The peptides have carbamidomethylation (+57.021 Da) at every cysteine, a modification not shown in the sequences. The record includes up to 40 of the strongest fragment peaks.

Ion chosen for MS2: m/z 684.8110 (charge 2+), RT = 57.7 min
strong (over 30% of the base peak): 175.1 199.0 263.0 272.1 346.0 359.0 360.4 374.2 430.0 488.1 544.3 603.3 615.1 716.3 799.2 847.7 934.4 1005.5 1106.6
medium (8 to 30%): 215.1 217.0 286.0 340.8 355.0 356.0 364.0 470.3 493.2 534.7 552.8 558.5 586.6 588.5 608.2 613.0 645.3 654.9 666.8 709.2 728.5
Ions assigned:
175.1	y1 +R
488.1	y4 +EAI
603.3	y5 +D
716.3	y6 +L
847.7	y7 +M
934.4	y8 +S
1005.5	y9 +A
1106.6	y10 +T
263.0	b2 +M[+15.9949]D
364.0	b3 +T
470.3	y4-H2O
346.0	b3-H2O
359.0	y3 or y6(2+)
Likeliest peptide: M[+15.9949]DTASMLDEAIR, 99%
Elemental formula: C54H93N15O22S2
Calculated monoisotopic mass: 1367.6061 Da
Precursor mass error: +1.0 ppm
Explained intensity: 45%
Backbone bonds with an ion: 8 of 11
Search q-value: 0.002
Neutral mass: 1367.607 Da
Order taken from the database: M1-D2, E9-I11

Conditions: Biological source: Arabidopsis thaliana. Sample conditions: material: inflorescence. Peptides were produced with trypsin as the protease. Recorded with HCD fragmentation (instrument: Orbitrap Fusion). Low-resolution MS/MS; allow 0.5 m/z on fragment masses.